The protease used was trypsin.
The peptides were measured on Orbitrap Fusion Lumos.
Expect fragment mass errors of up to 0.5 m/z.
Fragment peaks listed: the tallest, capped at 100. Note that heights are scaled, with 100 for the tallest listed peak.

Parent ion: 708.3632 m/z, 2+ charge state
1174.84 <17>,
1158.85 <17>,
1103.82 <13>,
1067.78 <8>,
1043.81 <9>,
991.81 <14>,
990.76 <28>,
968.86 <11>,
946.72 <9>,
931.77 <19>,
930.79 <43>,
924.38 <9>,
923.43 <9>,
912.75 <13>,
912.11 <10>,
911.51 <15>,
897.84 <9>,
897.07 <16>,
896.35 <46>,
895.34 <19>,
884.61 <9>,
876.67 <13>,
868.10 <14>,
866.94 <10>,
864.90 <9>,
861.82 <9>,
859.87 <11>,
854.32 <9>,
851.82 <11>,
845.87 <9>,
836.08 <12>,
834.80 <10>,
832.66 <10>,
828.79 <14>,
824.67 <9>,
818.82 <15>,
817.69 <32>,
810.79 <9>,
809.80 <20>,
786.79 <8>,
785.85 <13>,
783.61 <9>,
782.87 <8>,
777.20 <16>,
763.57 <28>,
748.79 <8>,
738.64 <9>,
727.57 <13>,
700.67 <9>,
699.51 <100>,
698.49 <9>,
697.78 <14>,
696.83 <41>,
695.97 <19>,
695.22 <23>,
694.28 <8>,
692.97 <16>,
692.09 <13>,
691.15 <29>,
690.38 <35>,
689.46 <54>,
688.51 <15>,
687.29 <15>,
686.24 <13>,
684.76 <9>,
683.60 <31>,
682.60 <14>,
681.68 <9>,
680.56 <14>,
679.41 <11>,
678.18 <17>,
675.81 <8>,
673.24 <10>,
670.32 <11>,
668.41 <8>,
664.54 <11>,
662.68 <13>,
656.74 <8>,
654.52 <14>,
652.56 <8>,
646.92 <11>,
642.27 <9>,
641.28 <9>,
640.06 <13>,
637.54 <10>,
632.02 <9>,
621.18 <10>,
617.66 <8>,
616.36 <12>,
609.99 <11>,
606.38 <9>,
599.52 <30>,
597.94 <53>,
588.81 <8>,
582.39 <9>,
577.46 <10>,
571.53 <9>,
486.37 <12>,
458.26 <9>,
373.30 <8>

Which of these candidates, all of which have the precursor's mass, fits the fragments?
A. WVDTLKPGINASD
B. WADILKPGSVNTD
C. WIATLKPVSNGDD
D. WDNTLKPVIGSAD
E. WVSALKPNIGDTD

(B)
The counts of b and y ions that match are 4 for A, 13 for B, 3 for C, 4 for D and 7 for E.

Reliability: firm, 99%
Labelled peaks:
m/z 699.51: prec-H2O^2
m/z 689.46: y7
m/z 930.79: y9
m/z 817.69: y8
m/z 599.52: b5
m/z 931.77: y9 iso1
m/z 1158.85: y11
m/z 818.82: y8 iso1
m/z 727.57: b6
m/z 486.37: b4
m/z 968.86: b9
m/z 824.67: b7
m/z 1043.81: y10
m/z 373.30: b3
m/z 1067.78: b10